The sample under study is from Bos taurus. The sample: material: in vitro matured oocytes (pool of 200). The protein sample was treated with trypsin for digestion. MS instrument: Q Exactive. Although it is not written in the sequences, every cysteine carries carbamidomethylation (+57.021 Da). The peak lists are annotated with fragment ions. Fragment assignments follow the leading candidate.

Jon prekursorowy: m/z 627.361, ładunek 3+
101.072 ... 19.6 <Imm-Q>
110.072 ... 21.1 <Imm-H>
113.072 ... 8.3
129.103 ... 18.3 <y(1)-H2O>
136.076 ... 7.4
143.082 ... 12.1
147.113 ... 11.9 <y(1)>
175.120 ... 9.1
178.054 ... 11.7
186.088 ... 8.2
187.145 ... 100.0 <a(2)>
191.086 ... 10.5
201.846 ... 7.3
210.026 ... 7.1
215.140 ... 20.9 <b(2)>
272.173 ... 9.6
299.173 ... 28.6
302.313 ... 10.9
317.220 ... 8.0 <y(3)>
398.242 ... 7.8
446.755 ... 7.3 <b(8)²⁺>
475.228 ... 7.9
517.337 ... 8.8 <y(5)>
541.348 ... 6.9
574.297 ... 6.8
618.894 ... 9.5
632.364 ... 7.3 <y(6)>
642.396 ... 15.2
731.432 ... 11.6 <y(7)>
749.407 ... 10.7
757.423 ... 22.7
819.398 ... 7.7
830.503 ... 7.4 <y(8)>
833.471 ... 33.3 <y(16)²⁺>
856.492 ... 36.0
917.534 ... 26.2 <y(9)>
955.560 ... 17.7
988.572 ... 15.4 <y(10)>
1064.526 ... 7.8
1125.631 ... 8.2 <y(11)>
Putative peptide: TLGNKIQHASVVDSLGLK (0.99)
PTMs: none | Formula: C82H142N24O26 | Calculated mass: 1879.0527 Da | Protein's organism: Bos taurus | Neutral mass: 1879.061 Da